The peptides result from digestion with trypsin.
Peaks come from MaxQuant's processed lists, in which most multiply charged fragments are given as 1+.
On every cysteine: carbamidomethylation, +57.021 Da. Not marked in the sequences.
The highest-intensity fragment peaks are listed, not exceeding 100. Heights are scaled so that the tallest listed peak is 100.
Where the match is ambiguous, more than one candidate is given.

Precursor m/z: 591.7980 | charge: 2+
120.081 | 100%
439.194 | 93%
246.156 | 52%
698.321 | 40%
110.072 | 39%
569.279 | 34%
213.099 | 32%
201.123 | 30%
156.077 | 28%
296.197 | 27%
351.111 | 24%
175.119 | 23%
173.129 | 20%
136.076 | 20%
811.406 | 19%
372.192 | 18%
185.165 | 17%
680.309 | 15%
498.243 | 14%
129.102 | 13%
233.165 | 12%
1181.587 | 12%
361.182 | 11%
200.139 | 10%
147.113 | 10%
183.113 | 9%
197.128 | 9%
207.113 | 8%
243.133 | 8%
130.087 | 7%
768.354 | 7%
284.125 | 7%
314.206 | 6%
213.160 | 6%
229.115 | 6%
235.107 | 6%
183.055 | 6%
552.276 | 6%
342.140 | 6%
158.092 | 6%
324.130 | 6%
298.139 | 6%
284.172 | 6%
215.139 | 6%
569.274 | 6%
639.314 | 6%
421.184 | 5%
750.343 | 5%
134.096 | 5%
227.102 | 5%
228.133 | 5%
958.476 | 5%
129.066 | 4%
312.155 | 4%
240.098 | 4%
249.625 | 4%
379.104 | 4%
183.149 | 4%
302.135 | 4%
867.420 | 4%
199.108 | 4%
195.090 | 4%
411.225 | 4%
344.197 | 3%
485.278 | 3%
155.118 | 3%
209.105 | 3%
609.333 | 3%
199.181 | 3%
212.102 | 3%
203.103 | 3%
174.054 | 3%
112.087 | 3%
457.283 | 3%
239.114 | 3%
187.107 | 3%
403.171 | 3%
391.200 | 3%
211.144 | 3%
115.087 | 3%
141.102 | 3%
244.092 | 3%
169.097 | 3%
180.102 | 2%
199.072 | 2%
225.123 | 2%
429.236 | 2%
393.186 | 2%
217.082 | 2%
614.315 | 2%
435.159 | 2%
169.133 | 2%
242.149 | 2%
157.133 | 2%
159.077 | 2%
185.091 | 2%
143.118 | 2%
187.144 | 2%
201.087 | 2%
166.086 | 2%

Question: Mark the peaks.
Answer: 175.12 (y1 +R); 246.16 (y2 +A); 361.18 (y3 +D); 498.24 (y4 +H); 569.28 (y5 +A); 698.32 (y6 +E); 811.41 (y7 +L); 958.48 (y8 +F); 225.12 (b2 +(-17.03)-QL); 372.19 (b3 +F); 485.28 (b4 +L); 614.32 (b5 +E); 158.09 (y1-NH3); 680.31 (y6-H2O); 207.11 (b2-H2O); 197.13 (a2); 344.20 (a3); 457.28 (a4); 324.13 (internal AHD); 110.07 (imm H); 112.09 (imm R-NH3); 120.08 (imm F)

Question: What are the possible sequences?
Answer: (-17.03)-QLFLEAHDAR (prob. 99%)

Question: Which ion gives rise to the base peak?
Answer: That's imm F at m/z 120.081, in other words the immonium ion of phenylalanine.